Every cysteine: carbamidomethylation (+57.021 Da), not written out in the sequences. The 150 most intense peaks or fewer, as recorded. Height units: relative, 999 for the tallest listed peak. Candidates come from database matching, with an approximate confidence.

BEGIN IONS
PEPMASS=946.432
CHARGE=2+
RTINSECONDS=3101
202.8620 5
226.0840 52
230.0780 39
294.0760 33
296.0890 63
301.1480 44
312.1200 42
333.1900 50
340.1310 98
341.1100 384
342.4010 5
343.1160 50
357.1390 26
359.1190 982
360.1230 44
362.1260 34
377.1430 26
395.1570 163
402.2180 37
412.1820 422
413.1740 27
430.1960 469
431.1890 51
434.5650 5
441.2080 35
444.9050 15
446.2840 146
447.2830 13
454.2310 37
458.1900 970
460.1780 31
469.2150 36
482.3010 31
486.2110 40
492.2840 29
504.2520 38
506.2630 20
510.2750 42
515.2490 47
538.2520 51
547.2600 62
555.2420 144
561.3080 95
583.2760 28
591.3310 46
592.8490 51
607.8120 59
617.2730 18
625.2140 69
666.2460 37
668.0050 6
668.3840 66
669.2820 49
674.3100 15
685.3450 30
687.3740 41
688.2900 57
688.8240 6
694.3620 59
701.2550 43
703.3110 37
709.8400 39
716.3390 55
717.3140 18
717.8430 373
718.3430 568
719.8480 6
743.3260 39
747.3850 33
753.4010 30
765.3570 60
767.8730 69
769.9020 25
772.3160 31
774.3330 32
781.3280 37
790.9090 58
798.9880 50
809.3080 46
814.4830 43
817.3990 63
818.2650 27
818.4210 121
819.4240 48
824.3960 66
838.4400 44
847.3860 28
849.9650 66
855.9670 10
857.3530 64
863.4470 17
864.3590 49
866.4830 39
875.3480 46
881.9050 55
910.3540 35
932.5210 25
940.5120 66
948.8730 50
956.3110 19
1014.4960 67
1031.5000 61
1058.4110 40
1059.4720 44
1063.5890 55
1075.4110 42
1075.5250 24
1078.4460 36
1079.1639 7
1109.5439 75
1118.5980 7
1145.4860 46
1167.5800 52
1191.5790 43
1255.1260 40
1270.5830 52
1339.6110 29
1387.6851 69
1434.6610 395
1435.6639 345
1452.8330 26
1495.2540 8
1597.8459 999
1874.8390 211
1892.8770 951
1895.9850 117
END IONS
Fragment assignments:
- 333.1900: y2 +WK
- 446.2840: y3 +I
- 561.3080: y4 +D
- 747.3850: y5 +W
- 818.4210: y6 +A
- 1075.5250: y8 +QE
- 1434.6610: y11 +PFD
- 717.8430: y11^2+
- 824.3960: y13^2+ +NV
- 881.9050: y14^2+ +D
- 359.1190: b3 +EDN
- 458.1900: b4 +V
- 555.2420: b5 +P
- 1145.4860: b10
- 341.1100: b3-18
- 430.1960: a4
- 360.1230: b3 iso1
- 447.2830: y3 iso1
- 718.3430: y11^2+ iso1
- 819.4240: y6 iso1
- 1435.6639: y11 iso1
Top hit: EDNVPFDQEAWDIWK
Estimated probability: 99%
PTMs: none | Chemical formula: C87H118N20O28 | Monoisotopic mass: 1890.8424 Da | Backbone bonds with an ion: 11 of 14 | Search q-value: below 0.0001 | Protein's organism: Flavobacterium johnsoniae | Observed mass: 1890.849 Da | Residues whose order the peaks leave open: F6-D7, Q8-E9, W14-K15

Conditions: Biological source: Flavobacterium johnsoniae. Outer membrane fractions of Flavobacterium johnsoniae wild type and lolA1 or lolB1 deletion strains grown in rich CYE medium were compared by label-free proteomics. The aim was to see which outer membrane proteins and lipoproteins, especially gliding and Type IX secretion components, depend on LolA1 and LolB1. Proteolysis was carried out with trypsin. Measured on timsTOF Pro.